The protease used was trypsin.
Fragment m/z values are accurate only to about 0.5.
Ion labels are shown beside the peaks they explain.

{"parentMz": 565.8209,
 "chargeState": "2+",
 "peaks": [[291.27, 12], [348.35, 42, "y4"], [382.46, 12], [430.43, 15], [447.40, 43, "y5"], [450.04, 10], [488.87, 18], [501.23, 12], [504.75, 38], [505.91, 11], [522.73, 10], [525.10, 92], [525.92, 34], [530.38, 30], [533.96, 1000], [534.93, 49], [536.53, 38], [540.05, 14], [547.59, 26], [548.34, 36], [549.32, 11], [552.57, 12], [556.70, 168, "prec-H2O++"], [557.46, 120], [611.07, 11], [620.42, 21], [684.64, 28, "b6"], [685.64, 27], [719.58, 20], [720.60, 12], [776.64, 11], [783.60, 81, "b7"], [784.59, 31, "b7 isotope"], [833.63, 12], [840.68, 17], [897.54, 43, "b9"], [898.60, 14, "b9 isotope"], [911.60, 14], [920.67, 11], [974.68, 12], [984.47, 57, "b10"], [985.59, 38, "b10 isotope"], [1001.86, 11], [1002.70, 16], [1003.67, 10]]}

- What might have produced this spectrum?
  {"RPM[+15.9949]VAIVGGSK": 0.98}